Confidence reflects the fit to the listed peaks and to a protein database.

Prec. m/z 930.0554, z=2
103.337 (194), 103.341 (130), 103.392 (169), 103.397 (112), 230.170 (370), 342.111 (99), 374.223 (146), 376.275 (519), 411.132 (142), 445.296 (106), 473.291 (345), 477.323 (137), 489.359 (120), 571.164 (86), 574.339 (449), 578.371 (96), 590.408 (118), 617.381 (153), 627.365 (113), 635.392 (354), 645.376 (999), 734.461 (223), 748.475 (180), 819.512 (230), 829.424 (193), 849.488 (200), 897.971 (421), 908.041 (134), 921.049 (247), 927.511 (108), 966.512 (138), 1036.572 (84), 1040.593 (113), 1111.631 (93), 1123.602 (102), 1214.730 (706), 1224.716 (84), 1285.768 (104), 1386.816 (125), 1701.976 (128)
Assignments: 376.275 = y1; 477.323 = y2; 578.371 = y3; 635.392 = y4; 748.475 = y5; 819.512 = y6; 1214.730 = y10; 1285.768 = y11; 1386.816 = y12; 374.223 = b2; 473.291 = b3; 574.339 = b4; 645.376 = b5; 927.511 = b8; 1040.593 = b9; 1111.631 = b10; 1224.716 = b11; 617.381 = y4-H2O; 627.365 = b5-H2O; 445.296 = a3; 921.049 = precursor-H2O++; 230.170 = whole tag
Top candidate: (tmt)-GSVTAPGQIALGTTK(tmt)
Confidence in the match: confident, 99%
Modified residues: a TMT 6/10/11-plex tag on the N-terminus and a TMT 6/10/11-plex tag on K15; Chemical formula: C76[13C]8H145N19[15N]2O25; Precursor mass error: +1.8 ppm; Share of listed intensity explained: 67%; Cleavages seen: 11 of 14; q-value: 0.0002; Protein: PPM-type phosphatase domain-containing protein (E8L03_11380, A0ABX6NHG9); Residues: 24-38; Protein's organism: Oceanidesulfovibrio marinus; Order not fixed by the main ion series: G1-S2, P6-Q8

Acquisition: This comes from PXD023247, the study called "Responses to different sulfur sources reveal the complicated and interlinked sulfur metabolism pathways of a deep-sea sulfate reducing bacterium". Species sampled: Oceanidesulfovibrio marinus. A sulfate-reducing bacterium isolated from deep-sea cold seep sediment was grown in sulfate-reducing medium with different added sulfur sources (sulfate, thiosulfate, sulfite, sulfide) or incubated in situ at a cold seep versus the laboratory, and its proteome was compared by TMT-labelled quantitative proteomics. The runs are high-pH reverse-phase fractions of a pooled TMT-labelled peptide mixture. Conditions of this sample: run type: fraction series; strain: CS1; material: cells. Digestion was done with trypsin. Fragmentation was carried out by HCD, with Q Exactive Plus as the instrument.